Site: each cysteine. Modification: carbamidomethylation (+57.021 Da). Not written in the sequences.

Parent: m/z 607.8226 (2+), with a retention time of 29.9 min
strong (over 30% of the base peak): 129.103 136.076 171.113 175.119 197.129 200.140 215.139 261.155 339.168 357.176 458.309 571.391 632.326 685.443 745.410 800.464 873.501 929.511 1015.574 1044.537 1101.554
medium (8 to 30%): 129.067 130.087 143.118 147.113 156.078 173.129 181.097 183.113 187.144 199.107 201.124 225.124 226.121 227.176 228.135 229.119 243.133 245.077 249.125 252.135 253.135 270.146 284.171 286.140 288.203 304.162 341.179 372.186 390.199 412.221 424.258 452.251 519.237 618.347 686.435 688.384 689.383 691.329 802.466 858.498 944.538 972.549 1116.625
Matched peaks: 143.118 (a_2), 171.113 (b_2), 175.119 (y_1), 286.140 (b_3), 288.203 (y_2), 458.309 (y_4), 571.391 (y_5), 685.443 (y_6), 800.464 (y_7), 929.511 (y_8), 1044.537 (y_9), 1101.554 (y_10)
Candidate: LGDEDNLGLLR [99%]
Modified residues: none | Monoisotopic mass: 1213.6303 Da | Precursor error: +0.3 ppm | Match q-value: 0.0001 | Precursor neutral mass: 1213.631 Da | Order not shown by the fragments: G8-L9

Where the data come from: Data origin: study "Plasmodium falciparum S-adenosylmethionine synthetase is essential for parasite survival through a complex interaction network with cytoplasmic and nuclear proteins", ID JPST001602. The sample: organism: Plasmodium falciparum; strain: NF54; extract: streptavidin pull-down of biotinylated proteins; method: nanoLC-MS/MS Orbitrap Exploris 480 DDA positive mode. Enzyme used for proteolysis: trypsin. Fragmentation | HCD.